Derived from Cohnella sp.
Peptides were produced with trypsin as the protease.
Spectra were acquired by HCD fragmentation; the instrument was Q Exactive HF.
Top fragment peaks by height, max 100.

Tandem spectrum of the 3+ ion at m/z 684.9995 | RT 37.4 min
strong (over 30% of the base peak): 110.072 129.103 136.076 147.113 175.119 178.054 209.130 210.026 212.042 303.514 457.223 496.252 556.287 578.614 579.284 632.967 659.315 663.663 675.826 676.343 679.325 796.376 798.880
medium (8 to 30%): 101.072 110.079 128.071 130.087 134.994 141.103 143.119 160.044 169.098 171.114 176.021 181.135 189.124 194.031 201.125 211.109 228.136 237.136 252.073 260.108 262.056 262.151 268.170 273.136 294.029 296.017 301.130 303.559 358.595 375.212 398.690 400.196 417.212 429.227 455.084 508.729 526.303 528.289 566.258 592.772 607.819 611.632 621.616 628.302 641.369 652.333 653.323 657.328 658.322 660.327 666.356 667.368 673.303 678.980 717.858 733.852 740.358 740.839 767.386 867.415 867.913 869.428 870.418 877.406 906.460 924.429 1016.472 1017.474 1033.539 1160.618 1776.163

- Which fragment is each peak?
  - y1+, 175.12
- y4+, 496.25
- y5+, 659.32
- y6+, 796.38
- y6++, 398.69
- y7+, 924.43
- y9++, 592.77
- y10++, 628.30
- y13++, 798.88
- y14++, 867.42
- y14+++, 578.61
- y15+++, 632.97
- b4+, 457.22
- b5+, 556.29
- b8+, 869.43
- b9+, 1016.47
- b9++, 508.73
- y12-NH3++, 740.84
- a2+, 129.10
- a4+, 429.23
- precursor-CH4SO+++, 663.66
- precursor-H2O+++, 678.98
- precursor-NH3+++, 679.33
- internal VYH, 400.20
- imm Q, 101.07
- imm H, 110.07
- imm Y, 136.08
- y14++ isotope, 867.91
- b9+ isotope, 1017.47

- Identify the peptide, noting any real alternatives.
    GVYHVQNAM[Oxidation]IQHYYTGR	near certain